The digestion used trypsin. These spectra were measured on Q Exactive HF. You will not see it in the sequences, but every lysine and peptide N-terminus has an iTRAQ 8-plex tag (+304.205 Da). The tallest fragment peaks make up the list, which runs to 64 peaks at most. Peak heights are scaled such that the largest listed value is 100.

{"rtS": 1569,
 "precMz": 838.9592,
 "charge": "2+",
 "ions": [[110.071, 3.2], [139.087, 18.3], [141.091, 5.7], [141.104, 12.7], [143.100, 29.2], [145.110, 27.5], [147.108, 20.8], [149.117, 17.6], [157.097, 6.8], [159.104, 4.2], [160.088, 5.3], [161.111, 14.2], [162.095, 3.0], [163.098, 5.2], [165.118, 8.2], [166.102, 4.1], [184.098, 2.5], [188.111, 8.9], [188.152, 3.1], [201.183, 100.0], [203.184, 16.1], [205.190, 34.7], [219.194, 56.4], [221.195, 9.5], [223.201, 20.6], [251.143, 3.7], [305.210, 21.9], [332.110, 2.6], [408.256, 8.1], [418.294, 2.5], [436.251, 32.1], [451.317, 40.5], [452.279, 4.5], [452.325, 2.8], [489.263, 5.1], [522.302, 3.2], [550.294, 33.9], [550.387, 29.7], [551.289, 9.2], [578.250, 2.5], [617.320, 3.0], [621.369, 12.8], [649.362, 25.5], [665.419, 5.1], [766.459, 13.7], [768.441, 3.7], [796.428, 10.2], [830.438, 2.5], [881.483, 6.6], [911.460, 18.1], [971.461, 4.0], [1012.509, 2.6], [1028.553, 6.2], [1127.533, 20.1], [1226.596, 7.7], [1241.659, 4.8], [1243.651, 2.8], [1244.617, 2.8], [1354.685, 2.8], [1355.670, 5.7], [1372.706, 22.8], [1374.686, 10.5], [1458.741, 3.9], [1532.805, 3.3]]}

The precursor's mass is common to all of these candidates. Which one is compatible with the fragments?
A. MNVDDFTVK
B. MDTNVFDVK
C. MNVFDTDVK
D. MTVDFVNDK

(C)
A count of matched b and y ions gives 9 for A, 9 for B, 15 for C and 4 for D.

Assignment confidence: 0.99
Peaks accounted for:
m/z 451.317: y1
m/z 550.387: y2
m/z 665.419: y3
m/z 766.459: y4
m/z 881.483: y5
m/z 1028.553: y6
m/z 1241.659: y8
m/z 436.251: b1
m/z 550.294: b2
m/z 649.362: b3
m/z 796.428: b4
m/z 911.460: b5
m/z 1012.509: b6
m/z 1127.533: b7
m/z 1226.596: b8
m/z 408.256: a1
m/z 522.302: a2
m/z 621.369: a3
m/z 830.438: precursor-17^2
m/z 332.110: internal-DTD
m/z 305.210: whole tag